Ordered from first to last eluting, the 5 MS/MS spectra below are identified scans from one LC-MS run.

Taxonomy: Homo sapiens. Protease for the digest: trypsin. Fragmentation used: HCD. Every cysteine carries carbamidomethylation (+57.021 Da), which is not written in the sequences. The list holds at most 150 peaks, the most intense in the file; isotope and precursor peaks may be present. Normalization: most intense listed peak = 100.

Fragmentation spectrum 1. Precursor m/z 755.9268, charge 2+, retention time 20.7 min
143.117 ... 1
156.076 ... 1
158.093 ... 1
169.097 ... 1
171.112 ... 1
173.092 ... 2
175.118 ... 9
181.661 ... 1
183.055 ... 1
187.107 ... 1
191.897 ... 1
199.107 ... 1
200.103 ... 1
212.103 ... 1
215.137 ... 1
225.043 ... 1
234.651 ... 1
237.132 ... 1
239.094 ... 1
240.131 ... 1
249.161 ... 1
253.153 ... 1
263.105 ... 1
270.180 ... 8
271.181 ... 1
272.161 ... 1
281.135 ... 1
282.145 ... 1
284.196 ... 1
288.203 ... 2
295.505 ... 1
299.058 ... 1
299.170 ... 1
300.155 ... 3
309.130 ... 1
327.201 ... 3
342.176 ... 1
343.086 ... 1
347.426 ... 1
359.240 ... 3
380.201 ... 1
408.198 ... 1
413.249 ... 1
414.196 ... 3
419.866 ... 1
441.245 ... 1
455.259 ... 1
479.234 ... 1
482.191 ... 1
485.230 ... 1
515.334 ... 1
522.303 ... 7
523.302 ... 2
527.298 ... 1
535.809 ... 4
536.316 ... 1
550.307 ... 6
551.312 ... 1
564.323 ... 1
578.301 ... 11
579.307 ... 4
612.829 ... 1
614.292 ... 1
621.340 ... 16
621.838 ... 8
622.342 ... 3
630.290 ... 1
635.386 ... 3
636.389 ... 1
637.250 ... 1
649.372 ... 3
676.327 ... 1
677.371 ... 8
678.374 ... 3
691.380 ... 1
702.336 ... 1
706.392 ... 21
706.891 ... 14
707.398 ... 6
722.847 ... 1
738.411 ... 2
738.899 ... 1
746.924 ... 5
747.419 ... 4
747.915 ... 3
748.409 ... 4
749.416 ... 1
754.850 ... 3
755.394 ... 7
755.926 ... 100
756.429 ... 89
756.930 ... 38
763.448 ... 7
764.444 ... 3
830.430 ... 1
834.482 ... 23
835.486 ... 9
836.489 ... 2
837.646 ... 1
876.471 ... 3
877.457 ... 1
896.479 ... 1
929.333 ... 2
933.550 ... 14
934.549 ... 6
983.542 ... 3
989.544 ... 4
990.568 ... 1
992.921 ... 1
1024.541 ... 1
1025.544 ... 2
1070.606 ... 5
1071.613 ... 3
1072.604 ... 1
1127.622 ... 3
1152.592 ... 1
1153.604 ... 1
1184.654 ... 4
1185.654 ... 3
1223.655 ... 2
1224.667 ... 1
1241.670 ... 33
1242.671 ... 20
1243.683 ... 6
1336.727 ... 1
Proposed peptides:
- (ac)-VKGGGHVAQIYAIR	98%
Marked peaks:
- 175.118: y1
- 288.203: y2
- 359.240: y3
- 522.303: y4
- 635.386: y5
- 763.448: y6
- 834.482: y7
- 933.550: y8
- 1070.606: y9
- 535.809: y9²⁺
- 1127.622: y10
- 564.323: y10²⁺
- 1184.654: y11
- 1241.670: y12
- 621.340: y12²⁺
- 270.180: b2
- 327.201: b3
- 441.245: b5
- 578.301: b6
- 677.371: b7
- 748.409: b8
- 876.471: b9
- 989.544: b10
- 1223.655: b12
- 1336.727: b13
- 158.093: y1-NH3
- 527.298: y9-NH3²⁺
- 612.829: y12-NH3²⁺
- 253.153: b2-NH3
- 413.249: a5
- 550.307: a6
- 746.924: parent-H2O²⁺
- 755.926: parent²⁺
- 143.117: VA-CO internal
- 171.112: VA internal
- 200.103: AQ internal
- 237.132: HV internal
- 299.170: VAQ internal
- 309.130: GGGH internal
- 271.181: b2 iso1
- 523.302: y4 iso1
- 551.312: a6 iso1
- 579.307: b6 iso1
- 621.838: y12²⁺ iso1
- 622.342: y12²⁺ iso2
- 636.389: y5 iso1
- 678.374: b7 iso1
- 747.419: parent-H2O²⁺ iso1
- 747.915: parent-H2O²⁺ iso2
- 749.416: b8 iso1
- 756.429: parent²⁺ iso1
- 756.930: parent²⁺ iso2
- 835.486: y7 iso1
- 836.489: y7 iso2
- 934.549: y8 iso1
- 1071.613: y9 iso1
- 1185.654: y11 iso1
- 1224.667: b12 iso1
- 1242.671: y12 iso1
- 1243.683: y12 iso2

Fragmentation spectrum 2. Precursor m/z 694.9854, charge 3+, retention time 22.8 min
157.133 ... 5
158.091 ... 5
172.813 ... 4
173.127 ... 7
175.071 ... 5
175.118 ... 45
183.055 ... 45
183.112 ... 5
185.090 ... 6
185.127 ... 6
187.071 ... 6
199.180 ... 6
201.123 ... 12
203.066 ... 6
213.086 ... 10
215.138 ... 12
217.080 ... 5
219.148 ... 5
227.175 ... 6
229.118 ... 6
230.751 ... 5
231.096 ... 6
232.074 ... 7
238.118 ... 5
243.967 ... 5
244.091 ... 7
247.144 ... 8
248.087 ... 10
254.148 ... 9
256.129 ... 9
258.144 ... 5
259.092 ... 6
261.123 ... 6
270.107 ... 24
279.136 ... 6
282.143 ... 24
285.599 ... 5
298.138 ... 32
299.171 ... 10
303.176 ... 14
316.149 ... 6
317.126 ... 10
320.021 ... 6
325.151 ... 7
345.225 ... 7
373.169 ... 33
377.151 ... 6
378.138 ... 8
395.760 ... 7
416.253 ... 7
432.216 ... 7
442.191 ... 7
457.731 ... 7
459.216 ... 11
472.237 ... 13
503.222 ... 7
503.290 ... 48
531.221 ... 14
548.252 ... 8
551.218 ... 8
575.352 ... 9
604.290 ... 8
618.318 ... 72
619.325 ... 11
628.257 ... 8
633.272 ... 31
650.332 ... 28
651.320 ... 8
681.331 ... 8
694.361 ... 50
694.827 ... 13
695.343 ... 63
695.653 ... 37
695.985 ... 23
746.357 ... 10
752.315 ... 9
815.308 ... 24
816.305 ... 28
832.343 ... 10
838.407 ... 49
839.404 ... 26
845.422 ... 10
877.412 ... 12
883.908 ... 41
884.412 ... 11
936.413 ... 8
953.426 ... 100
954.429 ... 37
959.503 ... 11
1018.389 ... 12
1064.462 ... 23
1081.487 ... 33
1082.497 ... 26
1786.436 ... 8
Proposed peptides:
- DSIGVCAEK(ac)QDGYDSLQR	99%
Marked peaks:
- 175.118: y1
- 303.176: y2
- 416.253: y3
- 503.290: y4
- 618.318: y5
- 838.407: y7
- 953.426: y8
- 1081.487: y9
- 203.066: b2
- 316.149: b3
- 373.169: b4
- 472.237: b5
- 832.343: b8
- 158.091: y1-NH3
- 1064.462: y9-NH3
- 298.138: b3-H2O
- 175.071: a2
- 173.127: SI-CO internal
- 183.112: SI-H2O internal
- 201.123: SI internal
- 232.074: CA internal
- 244.091: QD internal
- 258.144: SIG internal
- 299.171: K(ac)Q internal
- 317.126: GVC internal
- 531.221: CAEK(ac) internal
- 619.325: y5 iso1
- 839.404: y7 iso1
- 954.429: y8 iso1
- 1082.497: y9 iso1

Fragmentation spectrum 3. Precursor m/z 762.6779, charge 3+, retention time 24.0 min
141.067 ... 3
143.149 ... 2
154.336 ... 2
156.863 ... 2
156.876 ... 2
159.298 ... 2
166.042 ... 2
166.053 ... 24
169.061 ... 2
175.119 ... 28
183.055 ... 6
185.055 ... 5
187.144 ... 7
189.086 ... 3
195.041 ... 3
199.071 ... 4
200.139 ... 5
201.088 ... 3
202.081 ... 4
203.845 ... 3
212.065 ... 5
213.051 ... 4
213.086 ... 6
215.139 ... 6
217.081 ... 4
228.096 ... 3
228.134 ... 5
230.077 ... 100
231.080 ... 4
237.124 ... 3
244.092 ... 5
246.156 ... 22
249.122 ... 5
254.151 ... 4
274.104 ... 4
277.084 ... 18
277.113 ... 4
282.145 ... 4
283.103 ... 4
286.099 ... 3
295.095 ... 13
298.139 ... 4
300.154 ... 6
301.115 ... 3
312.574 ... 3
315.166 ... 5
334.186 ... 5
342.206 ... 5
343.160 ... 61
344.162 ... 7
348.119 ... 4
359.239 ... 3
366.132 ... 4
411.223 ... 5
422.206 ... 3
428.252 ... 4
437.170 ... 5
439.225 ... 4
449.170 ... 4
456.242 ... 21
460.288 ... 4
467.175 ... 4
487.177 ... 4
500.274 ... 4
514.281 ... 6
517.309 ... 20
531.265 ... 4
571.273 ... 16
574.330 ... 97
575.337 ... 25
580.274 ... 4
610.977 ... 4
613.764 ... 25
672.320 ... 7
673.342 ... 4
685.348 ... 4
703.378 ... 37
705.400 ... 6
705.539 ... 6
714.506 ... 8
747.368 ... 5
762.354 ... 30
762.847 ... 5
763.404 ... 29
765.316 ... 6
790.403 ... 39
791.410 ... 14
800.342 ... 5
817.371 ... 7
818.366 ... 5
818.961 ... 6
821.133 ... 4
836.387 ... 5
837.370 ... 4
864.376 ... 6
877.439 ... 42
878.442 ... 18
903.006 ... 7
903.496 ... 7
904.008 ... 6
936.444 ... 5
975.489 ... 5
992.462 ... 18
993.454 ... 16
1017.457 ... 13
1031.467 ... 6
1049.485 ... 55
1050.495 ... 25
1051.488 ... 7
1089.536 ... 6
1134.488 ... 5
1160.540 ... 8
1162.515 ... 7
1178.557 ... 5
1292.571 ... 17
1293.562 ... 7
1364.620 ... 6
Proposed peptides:
- DNLLDTYSADQGDSSEGGTLAR selected as M+1	90%
Marked peaks:
- 175.119: y1
- 246.156: y2
- 359.239: y3
- 460.288: y4
- 517.309: y5
- 574.330: y6
- 703.378: y7
- 790.403: y8
- 877.439: y9
- 439.225: y9²⁺
- 992.462: y10
- 1049.485: y11
- 1292.571: y13
- 230.077: b2
- 343.160: b3
- 456.242: b4
- 571.273: b5
- 672.320: b6
- 993.454: b9
- 1031.467: y11-H2O
- 580.274: y12-H2O²⁺
- 212.065: b2-H2O
- 213.051: b2-NH3
- 817.371: b7-H2O
- 202.081: a2
- 315.166: a3
- 428.252: a4
- 187.144: TL-CO internal
- 189.086: DT-CO internal
- 199.071: DT-H2O internal
- 200.139: NL-CO internal
- 215.139: TL internal
- 217.081: DT internal
- 228.134: NL internal
- 244.092: DQ internal
- 274.104: SAD internal
- 301.115: DQG internal
- 437.170: YSAD internal
- 467.175: DTYS internal
- 231.080: b2 iso1
- 344.162: b3 iso1
- 575.337: y6 iso1
- 791.410: y8 iso1
- 878.442: y9 iso1
- 1050.495: y11 iso1

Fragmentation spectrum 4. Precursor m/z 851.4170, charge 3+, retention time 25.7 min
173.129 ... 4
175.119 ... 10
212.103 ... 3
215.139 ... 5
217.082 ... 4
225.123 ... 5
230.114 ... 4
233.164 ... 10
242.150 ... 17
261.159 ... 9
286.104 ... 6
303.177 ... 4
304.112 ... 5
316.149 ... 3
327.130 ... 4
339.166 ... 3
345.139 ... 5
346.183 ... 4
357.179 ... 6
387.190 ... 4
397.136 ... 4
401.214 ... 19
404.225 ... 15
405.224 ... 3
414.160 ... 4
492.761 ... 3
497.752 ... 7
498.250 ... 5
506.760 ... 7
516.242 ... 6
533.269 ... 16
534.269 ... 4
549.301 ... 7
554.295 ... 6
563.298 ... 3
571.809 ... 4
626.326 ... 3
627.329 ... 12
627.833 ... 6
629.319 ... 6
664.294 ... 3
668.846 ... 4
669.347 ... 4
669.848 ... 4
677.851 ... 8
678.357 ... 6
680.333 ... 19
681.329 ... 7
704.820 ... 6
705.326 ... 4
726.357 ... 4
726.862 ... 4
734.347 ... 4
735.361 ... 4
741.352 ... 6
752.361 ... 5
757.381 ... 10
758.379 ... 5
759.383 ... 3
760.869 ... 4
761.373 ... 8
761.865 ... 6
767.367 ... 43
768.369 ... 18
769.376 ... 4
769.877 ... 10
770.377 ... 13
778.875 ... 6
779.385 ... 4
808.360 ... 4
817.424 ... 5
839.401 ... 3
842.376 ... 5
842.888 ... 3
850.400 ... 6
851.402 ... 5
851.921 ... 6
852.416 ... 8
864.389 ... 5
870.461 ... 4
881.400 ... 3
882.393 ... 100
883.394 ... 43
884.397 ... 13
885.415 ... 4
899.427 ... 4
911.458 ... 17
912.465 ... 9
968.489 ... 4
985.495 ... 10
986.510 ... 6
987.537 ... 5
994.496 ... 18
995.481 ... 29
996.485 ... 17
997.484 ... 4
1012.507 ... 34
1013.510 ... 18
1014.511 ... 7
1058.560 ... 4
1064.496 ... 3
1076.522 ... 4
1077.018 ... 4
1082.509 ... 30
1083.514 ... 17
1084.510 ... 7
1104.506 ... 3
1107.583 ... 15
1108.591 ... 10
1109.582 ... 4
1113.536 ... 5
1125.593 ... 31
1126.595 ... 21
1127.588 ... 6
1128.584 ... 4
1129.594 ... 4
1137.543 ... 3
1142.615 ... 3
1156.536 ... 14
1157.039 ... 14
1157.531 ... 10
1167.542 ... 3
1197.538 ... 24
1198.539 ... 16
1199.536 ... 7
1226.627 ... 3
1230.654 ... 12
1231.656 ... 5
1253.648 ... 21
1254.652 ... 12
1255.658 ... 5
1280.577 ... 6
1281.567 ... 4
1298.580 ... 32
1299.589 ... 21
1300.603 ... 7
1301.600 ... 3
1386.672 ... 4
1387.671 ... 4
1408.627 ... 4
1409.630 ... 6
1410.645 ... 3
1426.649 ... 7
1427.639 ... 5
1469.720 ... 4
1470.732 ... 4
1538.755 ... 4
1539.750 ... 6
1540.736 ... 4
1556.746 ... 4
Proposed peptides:
- LFLDHDK(carb)TLQTDSIDSFETQR	90%
- (carb)-LFLDHDKTLQTDSIDSFETQR	5%
Marked peaks (first sequence):
- 175.119: y1
- 303.177: y2
- 404.225: y3
- 533.269: y4
- 680.333: y5
- 767.367: y6
- 882.393: y7
- 995.481: y8
- 1082.509: y9
- 1197.538: y10
- 1298.580: y11
- 1426.649: y12
- 770.377: y13²⁺
- 261.159: b2
- 626.326: b5
- 741.352: b6
- 516.242: y4-NH3
- 864.389: y7-H2O
- 1064.496: y9-H2O
- 1280.577: y11-H2O
- 1408.627: y12-H2O
- 1409.630: y12-NH3
- 704.820: y12-H2O²⁺
- 761.373: y13-H2O²⁺
- 761.865: y13-NH3²⁺
- 1137.543: y19-H2O²⁺
- 669.347: b11-H2O²⁺
- 233.164: a2
- 212.103: QT-H2O internal
- 215.139: TL internal
- 217.082: TD internal
- 230.114: QT internal
- 242.150: LQ internal
- 286.104: TDS-H2O internal
- 304.112: TDS internal
- 316.149: DSI internal
- 327.130: QTD-H2O internal
- 345.139: QTD internal
- 405.224: y3 iso1
- 534.269: y4 iso1
- 669.848: b11-H2O²⁺ iso1
- 705.326: y12-H2O²⁺ iso1
- 768.369: y6 iso1
- 769.376: y6 iso2
- 883.394: y7 iso1
- 884.397: y7 iso2
- 996.485: y8 iso1
- 997.484: y8 iso2
- 1083.514: y9 iso1
- 1084.510: y9 iso2
- 1198.539: y10 iso1
- 1199.536: y10 iso2
- 1299.589: y11 iso1
- 1300.603: y11 iso2
- 1301.600: y11 iso3
- 1410.645: y12-NH3 iso1

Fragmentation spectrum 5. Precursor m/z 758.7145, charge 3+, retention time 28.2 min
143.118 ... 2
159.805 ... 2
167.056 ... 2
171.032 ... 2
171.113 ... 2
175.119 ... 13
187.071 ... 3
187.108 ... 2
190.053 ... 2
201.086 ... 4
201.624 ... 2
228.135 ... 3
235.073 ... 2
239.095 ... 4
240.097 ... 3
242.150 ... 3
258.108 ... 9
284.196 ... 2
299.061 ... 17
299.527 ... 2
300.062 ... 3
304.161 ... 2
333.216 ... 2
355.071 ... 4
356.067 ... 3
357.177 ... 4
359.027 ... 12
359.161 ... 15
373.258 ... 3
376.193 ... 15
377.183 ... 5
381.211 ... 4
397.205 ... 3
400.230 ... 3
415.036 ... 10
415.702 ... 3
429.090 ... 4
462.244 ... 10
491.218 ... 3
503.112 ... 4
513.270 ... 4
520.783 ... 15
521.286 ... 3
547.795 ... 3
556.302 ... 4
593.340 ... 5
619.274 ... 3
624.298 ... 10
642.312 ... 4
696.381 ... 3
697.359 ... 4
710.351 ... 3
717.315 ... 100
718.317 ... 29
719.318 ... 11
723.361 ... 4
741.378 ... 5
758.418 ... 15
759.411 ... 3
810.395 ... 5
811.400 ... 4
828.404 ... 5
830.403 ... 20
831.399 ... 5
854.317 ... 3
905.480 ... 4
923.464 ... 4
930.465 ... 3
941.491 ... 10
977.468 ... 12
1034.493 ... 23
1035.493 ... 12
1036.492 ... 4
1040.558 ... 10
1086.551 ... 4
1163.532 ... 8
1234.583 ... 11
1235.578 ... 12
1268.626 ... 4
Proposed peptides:
- (ac)-EVKNEVSLVAEGFLPEDGSGR	99%
Marked peaks:
- 175.119: y1
- 376.193: y4
- 491.218: y5
- 717.315: y7
- 359.161: y7²⁺
- 830.403: y8
- 415.702: y8²⁺
- 977.468: y9
- 1034.493: y10
- 1163.532: y11
- 1234.583: y12
- 513.270: b4
- 642.312: b5
- 741.378: b6
- 828.404: b7
- 941.491: b8
- 1040.558: b9
- 520.783: b9²⁺
- 556.302: b10²⁺
- 381.211: b3-H2O
- 624.298: b5-H2O
- 723.361: b6-H2O
- 810.395: b7-H2O
- 462.244: b8-H2O²⁺
- 547.795: b10-NH3²⁺
- 143.118: VA-CO internal
- 171.113: VA internal
- 187.071: EG internal
- 187.108: VS internal
- 201.086: AE internal
- 240.097: AEG-H2O internal
- 258.108: AEG internal
- 284.196: LVA internal
- 357.177: VAEG internal
- 521.286: b9²⁺ iso1
- 718.317: y7 iso1
- 719.318: y7 iso2
- 811.400: b7-H2O iso1
- 831.399: y8 iso1
- 1035.493: y10 iso1
- 1036.492: y10 iso2
- 1235.578: y12 iso1